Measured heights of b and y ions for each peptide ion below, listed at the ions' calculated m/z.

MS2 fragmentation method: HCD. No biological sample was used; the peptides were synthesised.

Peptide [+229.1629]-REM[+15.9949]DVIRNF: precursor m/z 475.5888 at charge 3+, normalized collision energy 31
166.086	285	y1
258.161	143	b2++
389.192	714	b4++
436.230	285	y3
438.726	428	b5++
495.268	428	b6++
549.314	999	y4
648.383	856	y5
763.410	285	y6

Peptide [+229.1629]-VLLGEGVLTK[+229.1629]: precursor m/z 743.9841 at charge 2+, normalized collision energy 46
329.239	999	b1
376.276	320	y1
442.323	649	b2
477.323	250	y2
555.407	190	b3
590.407	180	y3
612.428	130	b4
689.476	30	y4
741.471	130	b5
746.497	90	y5
798.492	230	b6
875.540	20	y6
897.561	70	b7
932.561	70	y7
1010.645	20	b8
1045.646	30	y8
1158.729	20	y9

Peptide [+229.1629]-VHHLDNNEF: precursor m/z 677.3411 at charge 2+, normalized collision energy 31
166.086	30	y1
329.239	220	b1
358.724	160	b4++
416.237	420	b5++
466.298	699	b2
473.259	370	b6++
530.280	859	b7++
594.802	999	b8++
603.356	639	b3
716.440	350	b4
831.467	350	b5
888.385	120	y7
945.510	120	b6
1025.443	30	y8
1059.553	50	b7

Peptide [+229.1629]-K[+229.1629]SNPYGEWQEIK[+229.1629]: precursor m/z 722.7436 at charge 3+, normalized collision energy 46
294.218	110	b1++
337.734	170	b2++
376.276	739	y1
394.755	999	b3++
443.282	280	b4++
489.360	420	y2
524.813	170	b5++
553.324	220	b6++
587.428	200	b1
617.845	190	b7++
618.402	240	y3
674.460	90	b2
710.885	20	b8++
746.461	130	y4
774.914	20	b9++
788.503	400	b3
885.556	40	b4
932.540	60	y5
1048.619	50	b5
1061.583	20	y6
1105.641	30	b6
1118.604	30	y7
1234.683	50	b7

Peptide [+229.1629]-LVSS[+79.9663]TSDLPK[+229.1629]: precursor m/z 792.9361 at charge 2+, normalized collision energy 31
343.254	370	b1
376.276	250	y1
442.323	300	b2
473.328	999	y2
529.355	80	b3
586.413	310	y3
701.440	50	y4
788.472	30	y5
889.519	50	y6
999.460	40	b7
1112.544	20	b8

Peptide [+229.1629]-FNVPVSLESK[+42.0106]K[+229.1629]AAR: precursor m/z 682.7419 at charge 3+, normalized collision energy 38
175.119	410	y1
246.156	50	y2
317.193	90	y3
337.729	40	y4++
377.239	320	b1
422.782	40	y5++
466.298	460	y6++
491.282	739	b2
530.819	60	y7++
587.361	60	y8++
590.350	999	b3
630.877	120	y9++
674.451	50	y4
680.411	40	y10++
687.403	40	b4
728.938	829	y11++
778.472	120	y12++
786.471	150	b5
835.494	160	y13++
865.516	60	b11++
873.503	140	b6
901.035	80	b12++
931.589	110	y6
936.553	160	b13++
986.587	30	b7
1060.631	90	y7
1115.630	60	b8
1173.715	40	y8
1202.662	20	b9
1260.747	90	y9
1359.816	30	y10
1456.869	190	y11